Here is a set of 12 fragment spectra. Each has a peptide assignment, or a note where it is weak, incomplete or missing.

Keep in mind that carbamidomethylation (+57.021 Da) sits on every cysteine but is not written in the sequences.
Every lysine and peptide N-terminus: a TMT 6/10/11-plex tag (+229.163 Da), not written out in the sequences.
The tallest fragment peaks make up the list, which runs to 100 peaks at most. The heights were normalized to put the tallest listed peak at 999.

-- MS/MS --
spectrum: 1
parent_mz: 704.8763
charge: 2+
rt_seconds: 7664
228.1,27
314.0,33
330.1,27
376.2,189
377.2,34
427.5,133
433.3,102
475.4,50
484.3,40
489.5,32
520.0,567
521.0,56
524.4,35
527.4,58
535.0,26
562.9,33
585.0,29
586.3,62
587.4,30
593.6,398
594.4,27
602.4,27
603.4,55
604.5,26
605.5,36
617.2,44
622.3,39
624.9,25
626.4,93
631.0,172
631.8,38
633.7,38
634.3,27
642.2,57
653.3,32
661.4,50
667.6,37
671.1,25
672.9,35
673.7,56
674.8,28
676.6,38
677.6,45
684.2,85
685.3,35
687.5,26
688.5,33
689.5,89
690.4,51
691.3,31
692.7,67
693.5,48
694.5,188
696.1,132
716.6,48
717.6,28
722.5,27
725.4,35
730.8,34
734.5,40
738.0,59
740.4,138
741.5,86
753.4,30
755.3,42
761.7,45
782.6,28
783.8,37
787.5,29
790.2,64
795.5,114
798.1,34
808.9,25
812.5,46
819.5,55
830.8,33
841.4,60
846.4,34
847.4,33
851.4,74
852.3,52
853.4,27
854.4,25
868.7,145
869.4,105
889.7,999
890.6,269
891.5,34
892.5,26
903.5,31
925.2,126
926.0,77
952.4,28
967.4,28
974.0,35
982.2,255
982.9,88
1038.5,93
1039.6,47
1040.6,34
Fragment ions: no ion series assigned
Proposed peptide: not identified
Observed mass: 1407.738 Da

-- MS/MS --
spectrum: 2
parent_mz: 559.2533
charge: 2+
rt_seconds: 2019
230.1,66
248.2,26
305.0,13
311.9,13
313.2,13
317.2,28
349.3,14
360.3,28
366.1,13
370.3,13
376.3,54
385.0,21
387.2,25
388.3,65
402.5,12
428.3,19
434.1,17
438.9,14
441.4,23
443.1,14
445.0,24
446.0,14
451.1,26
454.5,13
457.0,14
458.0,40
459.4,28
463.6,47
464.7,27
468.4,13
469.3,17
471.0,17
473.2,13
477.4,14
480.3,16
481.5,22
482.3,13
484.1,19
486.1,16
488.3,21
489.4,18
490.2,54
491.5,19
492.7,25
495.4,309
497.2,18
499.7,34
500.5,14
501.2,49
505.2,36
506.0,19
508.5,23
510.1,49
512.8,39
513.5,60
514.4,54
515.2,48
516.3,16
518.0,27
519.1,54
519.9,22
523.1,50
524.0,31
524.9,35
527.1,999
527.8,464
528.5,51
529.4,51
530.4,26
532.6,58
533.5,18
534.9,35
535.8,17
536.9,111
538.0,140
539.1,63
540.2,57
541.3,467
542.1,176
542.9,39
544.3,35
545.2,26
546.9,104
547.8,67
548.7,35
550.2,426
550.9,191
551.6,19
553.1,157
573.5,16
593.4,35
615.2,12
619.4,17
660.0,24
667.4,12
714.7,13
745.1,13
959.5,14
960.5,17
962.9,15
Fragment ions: no ion series assigned
Proposed peptide: unknown
Observed mass: 1116.492 Da

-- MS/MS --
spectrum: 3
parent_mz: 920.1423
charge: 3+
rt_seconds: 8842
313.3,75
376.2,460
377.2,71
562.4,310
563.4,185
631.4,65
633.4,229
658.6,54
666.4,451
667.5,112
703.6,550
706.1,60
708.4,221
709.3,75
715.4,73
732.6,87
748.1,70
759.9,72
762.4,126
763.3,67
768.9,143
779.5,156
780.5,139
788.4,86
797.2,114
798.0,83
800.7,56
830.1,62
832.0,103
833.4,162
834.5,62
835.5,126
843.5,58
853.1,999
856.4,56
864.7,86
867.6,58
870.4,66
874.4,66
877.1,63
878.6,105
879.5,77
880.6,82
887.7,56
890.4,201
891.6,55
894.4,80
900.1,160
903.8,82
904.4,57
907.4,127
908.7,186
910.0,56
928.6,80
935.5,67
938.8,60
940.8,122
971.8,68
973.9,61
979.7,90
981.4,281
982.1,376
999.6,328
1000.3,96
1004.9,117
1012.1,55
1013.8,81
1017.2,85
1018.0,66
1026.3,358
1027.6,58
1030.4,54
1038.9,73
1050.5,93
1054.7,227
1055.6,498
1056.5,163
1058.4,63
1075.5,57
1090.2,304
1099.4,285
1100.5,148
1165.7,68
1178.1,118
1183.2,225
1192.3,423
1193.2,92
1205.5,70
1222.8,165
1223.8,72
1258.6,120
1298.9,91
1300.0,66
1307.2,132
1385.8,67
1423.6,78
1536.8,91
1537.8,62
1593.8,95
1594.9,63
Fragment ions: no ion series assigned
Proposed peptide: unidentified
Observed mass: 2757.405 Da

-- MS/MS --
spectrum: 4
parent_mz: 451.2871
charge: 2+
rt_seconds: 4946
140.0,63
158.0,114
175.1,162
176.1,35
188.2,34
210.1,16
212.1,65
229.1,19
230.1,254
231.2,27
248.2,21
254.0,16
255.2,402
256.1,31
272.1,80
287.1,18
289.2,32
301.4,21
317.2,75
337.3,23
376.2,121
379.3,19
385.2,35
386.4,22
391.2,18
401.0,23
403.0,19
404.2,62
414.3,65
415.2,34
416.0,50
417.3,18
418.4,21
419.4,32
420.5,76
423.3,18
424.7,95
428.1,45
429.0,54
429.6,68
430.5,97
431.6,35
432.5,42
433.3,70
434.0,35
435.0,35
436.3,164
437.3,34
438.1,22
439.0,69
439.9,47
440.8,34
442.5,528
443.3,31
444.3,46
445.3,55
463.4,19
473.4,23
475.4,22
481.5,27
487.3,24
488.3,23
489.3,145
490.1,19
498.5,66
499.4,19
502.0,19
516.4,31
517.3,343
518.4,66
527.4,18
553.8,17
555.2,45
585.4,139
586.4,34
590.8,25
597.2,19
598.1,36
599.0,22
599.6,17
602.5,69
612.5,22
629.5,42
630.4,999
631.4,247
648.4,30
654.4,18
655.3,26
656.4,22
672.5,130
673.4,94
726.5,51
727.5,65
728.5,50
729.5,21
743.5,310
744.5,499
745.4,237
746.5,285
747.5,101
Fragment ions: no ion series assigned
Proposed peptide: no reliable match
Observed mass: 900.560 Da

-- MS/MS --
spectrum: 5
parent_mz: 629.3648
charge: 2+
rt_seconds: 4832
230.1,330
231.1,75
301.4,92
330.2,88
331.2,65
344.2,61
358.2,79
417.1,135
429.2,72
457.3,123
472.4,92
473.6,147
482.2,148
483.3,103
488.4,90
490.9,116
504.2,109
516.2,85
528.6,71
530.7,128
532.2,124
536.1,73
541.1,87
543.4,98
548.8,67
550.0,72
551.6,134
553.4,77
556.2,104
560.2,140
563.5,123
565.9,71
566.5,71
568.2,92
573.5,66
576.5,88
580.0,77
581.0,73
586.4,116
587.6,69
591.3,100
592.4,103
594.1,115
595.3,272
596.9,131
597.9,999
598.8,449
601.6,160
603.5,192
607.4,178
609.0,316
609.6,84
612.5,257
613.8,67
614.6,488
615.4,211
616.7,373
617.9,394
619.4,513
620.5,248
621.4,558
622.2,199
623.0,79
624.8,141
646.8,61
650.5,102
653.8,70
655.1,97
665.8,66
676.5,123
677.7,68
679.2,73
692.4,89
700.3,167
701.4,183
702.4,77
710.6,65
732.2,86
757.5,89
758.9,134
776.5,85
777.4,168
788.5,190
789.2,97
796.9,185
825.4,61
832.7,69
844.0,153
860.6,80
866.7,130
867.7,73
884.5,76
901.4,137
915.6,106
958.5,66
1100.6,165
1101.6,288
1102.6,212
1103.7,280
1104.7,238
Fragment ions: no ion series assigned
Proposed peptide: no reliable match
Observed mass: 1256.715 Da

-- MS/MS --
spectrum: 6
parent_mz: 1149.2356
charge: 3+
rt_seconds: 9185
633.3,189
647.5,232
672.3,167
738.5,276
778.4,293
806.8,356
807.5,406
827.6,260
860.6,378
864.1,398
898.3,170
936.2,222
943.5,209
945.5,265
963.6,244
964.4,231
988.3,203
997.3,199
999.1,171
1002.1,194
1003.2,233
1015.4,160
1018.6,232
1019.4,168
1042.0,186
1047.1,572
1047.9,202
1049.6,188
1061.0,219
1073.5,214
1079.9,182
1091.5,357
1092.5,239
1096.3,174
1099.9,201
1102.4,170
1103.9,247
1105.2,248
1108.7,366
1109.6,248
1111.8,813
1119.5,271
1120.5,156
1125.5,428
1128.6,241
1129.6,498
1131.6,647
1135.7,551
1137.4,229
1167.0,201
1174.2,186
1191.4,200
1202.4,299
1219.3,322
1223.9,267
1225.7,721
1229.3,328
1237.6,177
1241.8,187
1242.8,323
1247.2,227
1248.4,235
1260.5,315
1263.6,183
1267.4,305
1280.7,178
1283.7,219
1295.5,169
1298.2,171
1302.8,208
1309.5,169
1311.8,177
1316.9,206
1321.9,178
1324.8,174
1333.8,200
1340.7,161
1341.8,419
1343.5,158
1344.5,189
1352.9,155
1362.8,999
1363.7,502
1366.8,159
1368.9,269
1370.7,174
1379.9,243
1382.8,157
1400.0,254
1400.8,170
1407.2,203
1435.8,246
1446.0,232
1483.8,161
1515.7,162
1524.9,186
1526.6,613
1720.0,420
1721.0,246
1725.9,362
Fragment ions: no ion series assigned
Proposed peptide: unidentified
Observed mass: 3444.685 Da

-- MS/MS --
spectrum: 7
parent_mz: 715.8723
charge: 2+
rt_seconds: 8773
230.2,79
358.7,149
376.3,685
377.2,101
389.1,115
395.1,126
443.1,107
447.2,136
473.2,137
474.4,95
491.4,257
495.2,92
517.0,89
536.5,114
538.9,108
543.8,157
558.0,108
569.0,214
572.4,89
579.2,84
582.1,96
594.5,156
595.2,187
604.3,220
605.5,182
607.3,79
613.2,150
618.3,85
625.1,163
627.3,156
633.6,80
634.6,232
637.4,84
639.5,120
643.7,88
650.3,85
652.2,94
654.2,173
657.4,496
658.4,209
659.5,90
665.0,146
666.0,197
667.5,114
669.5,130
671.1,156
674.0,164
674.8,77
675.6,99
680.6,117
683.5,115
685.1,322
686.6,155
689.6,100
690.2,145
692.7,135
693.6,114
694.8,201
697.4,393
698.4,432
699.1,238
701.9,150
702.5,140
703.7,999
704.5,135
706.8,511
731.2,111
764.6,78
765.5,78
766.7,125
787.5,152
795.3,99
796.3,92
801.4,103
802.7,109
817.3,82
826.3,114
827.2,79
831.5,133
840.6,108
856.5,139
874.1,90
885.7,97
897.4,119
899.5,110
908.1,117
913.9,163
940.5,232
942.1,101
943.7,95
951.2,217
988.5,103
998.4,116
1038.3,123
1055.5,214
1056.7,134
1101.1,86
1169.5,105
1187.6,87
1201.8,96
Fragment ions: no ion series assigned
Proposed peptide: unidentified
Observed mass: 1429.730 Da

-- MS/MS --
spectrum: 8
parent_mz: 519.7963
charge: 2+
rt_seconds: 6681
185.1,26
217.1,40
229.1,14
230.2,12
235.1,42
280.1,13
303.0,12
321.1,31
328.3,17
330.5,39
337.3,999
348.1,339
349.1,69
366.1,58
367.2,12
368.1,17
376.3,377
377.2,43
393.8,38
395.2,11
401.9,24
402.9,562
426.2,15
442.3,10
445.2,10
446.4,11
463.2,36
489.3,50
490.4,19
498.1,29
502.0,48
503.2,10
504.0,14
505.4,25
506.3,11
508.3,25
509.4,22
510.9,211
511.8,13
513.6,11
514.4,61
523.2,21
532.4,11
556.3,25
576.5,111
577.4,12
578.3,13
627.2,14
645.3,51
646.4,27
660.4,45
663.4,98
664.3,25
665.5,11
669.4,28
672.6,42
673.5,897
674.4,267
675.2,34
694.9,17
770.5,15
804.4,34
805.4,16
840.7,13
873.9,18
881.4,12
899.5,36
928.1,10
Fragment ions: no ion series assigned
Proposed peptide: no peptide assigned
Observed mass: 1037.578 Da

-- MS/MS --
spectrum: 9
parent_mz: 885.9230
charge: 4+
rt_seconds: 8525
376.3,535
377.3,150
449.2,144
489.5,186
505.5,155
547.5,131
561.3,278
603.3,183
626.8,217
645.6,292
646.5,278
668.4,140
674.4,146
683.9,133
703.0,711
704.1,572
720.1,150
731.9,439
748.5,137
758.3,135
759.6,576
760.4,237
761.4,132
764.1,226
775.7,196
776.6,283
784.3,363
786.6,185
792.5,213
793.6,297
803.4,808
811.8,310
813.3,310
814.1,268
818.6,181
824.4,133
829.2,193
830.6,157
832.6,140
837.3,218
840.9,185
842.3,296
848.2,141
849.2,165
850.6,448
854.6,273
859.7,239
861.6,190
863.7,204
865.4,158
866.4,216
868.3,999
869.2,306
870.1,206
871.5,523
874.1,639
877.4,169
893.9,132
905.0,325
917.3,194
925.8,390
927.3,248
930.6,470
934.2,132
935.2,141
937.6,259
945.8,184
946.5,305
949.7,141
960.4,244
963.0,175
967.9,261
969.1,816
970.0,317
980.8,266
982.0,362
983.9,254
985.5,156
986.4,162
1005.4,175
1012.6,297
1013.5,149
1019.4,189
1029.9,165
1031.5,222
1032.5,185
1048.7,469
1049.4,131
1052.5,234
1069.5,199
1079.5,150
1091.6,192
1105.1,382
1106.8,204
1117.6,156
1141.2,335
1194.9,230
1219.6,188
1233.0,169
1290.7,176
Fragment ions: no ion series assigned
Proposed peptide: unassigned
Observed mass: 3539.663 Da

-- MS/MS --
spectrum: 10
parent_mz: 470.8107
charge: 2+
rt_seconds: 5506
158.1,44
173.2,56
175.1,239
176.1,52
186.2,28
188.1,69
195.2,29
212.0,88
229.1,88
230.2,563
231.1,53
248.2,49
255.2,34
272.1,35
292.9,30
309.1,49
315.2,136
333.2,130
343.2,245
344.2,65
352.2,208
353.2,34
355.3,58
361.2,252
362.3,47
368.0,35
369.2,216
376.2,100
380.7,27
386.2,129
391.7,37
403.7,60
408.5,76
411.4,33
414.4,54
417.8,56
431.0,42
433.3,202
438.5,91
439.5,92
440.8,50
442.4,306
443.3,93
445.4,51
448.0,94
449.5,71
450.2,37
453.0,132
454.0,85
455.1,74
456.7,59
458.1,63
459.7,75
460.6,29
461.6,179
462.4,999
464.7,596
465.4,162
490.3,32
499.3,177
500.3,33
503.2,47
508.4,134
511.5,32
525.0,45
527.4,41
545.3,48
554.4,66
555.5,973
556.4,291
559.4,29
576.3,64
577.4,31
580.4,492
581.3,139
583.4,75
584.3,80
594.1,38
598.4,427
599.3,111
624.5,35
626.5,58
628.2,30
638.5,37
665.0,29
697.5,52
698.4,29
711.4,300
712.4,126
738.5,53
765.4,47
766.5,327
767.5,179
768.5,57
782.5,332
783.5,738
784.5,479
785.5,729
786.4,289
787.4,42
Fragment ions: no ion series assigned
Proposed peptide: no confident match
Observed mass: 939.607 Da

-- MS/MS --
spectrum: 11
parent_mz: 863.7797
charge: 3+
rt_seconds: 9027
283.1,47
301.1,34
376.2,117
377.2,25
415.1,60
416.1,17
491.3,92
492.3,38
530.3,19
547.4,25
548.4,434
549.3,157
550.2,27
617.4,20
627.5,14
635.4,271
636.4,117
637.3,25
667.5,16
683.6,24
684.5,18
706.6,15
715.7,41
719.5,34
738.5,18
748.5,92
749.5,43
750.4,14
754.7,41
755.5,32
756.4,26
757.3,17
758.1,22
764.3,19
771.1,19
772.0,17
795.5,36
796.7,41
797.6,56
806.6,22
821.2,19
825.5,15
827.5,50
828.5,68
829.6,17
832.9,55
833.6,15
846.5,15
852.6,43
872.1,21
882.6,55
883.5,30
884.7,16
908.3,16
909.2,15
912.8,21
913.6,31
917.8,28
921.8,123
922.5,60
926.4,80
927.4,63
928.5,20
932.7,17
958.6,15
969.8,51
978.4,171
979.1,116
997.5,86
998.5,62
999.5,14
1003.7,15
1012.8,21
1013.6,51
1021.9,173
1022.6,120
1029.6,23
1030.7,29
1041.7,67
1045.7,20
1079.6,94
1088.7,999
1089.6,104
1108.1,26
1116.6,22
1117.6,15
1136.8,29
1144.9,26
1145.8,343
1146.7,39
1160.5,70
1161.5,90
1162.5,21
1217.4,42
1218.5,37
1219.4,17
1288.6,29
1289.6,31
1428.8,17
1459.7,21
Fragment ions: no ion series assigned
Proposed peptide: unknown
Observed mass: 2588.317 Da

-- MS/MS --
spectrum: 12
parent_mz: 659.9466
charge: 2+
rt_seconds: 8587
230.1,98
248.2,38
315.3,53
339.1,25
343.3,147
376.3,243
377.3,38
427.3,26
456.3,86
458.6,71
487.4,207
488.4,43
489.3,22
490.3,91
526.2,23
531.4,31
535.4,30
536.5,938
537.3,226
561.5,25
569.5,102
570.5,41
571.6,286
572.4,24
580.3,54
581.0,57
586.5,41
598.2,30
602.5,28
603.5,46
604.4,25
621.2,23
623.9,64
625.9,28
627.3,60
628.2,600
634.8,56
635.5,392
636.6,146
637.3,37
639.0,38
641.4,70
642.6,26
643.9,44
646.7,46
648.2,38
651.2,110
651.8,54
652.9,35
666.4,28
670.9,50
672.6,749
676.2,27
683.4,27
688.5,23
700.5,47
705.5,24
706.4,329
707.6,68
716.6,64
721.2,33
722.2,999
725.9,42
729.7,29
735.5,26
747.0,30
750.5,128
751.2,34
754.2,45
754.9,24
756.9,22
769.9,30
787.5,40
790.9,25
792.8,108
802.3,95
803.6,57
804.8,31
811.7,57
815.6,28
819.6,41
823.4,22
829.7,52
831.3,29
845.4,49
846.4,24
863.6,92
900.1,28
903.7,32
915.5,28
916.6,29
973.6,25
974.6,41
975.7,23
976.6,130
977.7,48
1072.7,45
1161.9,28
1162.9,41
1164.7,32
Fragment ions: y1 +K 376.3; y2 +N 490.3; y3 +L 603.5; y4 +F 750.5; y5 +L 863.6; y6 +I 976.6; b1 +L 343.3; b2 +I 456.3; b3 +L 569.5; b4 +F 716.6; b5 +L 829.7; a1 315.3; precursor-H2O++ 651.2; y1 isotope 377.3; b3 isotope 570.5; y6 isotope 977.7
Proposed peptide: LILFLNK (prob. 0.40) / IILFLNK (prob. 0.40)
Observed mass: 1317.879 Da

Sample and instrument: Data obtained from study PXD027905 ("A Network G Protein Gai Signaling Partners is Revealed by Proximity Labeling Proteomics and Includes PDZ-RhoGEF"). The analysed material came from Homo sapiens. Reduction with DTT, chloroacetamide alkylation, trypsin digestion, C18 desalting, TMT10plex labeling, pooled, high-pH reversed-phase fractionation into 8 fractions; nano-LC C18 50 cm, Orbitrap Fusion, multinotch SPS-MS3 quantitation. Cleavage enzyme: trypsin. For these measurements the instrument was Orbitrap Fusion and fragmentation was done by CID. Fragment m/z values are accurate only to about 0.5.